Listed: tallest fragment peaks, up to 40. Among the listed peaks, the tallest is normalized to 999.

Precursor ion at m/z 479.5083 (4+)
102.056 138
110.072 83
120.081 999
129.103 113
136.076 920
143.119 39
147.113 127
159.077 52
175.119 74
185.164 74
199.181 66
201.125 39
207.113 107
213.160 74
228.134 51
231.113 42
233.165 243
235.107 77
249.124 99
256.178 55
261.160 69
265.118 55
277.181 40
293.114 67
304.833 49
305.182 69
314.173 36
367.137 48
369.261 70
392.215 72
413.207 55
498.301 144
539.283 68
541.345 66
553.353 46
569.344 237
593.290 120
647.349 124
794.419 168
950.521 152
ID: RVLEAYEFLFSYHLK
Match probability: 0.99
Calculated monoisotopic mass: 1914.0040 Da
Precursor error: +0.1 ppm
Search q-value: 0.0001
From protein: Methylthioribulose-1-phosphate dehydratase (mtnB, O31668)
Residues: 185-199
Measured neutral mass: 1914.004 Da
Order not fixed by the main ion series: R1-V2, Y6-L9, S11-L14
Marked peaks: 120.081 [b2-NH3^2], 136.076 [imm(Y)], 233.165 [internal FL-CO], 569.344 [b5], 794.419 [y6], 498.301 [b4], 102.056 [imm(E)], 147.113 [y1], 647.349 [y5], 129.103 [y1-H2O], 207.113 [internal AY-CO], 110.072 [imm(H)], 235.107 [internal AY], 213.160 [internal VL], 185.164 [internal VL-CO], 369.261 [b3], 261.160 [internal FL], 293.114 [internal YE], 541.345 [a5], 256.178 [b2], 265.118 [internal YE-CO], 314.173 [internal LEA]

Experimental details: Species sampled: Bacillus subtilis subsp. subtilis str. 168. Recorded for this sample: strain: 168. Proteins were subjected to digestion with trypsin. Measurements were performed with Q Exactive as the instrument.